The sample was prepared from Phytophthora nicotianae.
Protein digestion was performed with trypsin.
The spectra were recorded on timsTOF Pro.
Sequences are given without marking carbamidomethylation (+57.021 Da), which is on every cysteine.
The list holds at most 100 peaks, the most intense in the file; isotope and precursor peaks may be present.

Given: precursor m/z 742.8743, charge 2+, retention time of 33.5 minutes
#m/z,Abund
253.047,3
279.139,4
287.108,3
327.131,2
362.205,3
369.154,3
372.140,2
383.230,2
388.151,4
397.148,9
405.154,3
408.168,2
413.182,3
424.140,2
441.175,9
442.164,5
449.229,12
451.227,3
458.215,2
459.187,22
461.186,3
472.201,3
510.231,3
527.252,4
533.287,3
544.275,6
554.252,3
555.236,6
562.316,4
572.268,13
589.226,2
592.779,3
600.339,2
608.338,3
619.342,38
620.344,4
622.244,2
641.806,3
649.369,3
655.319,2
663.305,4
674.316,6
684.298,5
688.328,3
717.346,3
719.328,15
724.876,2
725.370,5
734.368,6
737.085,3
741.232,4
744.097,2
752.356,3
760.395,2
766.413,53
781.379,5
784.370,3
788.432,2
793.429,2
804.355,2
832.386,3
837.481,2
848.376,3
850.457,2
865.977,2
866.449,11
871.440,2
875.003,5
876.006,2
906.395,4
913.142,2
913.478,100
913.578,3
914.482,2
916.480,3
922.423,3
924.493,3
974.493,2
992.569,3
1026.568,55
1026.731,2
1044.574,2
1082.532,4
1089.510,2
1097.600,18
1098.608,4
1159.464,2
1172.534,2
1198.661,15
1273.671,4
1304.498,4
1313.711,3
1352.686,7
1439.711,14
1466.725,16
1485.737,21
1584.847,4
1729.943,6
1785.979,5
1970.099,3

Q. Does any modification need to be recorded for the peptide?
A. The answer is no.

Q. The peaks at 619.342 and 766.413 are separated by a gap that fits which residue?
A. Gap 147.071: phenylalanine (F), residue mass 147.068.

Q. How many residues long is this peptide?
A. Residues: 15.

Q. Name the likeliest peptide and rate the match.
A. {"NGDTALFFGLSGTGK": "99%"}

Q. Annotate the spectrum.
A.
362.21  y4
449.23  y5
562.32  y6
619.34  y7
766.41  y8
913.48  y9
1026.57  y10
1097.60  y11
1198.66  y12
388.15  b4
459.19  b5
572.27  b6
719.33  b7
1352.69  y14-H2O
441.18  b5-H2O
442.16  b5-NH3
554.25  b6-H2O
555.24  b6-NH3
906.40  b9-NH3
544.28  a6
734.37  p-NH3²⁺
620.34  y7 iso1
914.48  y9 iso1
1098.61  y11 iso1

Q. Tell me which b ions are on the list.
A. b4, b5, b6 and b7.